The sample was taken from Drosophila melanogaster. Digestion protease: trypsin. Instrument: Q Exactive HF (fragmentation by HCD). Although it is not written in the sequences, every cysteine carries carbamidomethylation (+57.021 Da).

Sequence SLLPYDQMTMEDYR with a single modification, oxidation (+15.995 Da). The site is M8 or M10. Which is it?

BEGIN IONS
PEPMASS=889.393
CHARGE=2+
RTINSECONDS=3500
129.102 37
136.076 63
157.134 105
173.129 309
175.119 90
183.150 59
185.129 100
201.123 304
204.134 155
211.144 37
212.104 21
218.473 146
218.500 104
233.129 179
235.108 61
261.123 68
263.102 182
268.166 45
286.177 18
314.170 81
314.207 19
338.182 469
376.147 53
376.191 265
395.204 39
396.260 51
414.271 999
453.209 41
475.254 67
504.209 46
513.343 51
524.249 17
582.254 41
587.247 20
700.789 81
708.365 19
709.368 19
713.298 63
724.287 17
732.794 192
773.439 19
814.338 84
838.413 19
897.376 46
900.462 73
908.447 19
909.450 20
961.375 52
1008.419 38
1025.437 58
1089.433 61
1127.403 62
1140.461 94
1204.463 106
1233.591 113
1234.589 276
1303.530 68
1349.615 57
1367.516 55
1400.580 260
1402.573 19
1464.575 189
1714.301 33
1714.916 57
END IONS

The modification lies on M8, hence SLLPYDQM(ox)TMEDYR. Judged by y5 at 713.298 and y6 at 814.338, the fit is to M8 and not to M10.

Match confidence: firm, 99%
Annotation: 136.08 -> Y immonium, 173.13 -> a2, 175.12 -> y1, 201.12 -> b2, 314.21 -> b3, 338.18 -> y2, 376.15 -> internal PYD, 453.21 -> y3, 504.21 -> internal PYDQ, 582.25 -> y4, 700.79 -> y11-CH4SO^2+, 713.30 -> y5, 724.29 -> y11-NH3^2+, 732.79 -> y11^2+, 814.34 -> y6, 897.38 -> y7-CH4SO, 961.38 -> y7, 1025.44 -> y8-CH4SO, 1089.43 -> y8, 1140.46 -> y9-CH4SO, 1204.46 -> y9, 1303.53 -> y10-CH4SO, 1367.52 -> y10, 1400.58 -> y11-CH4SO, 1464.58 -> y11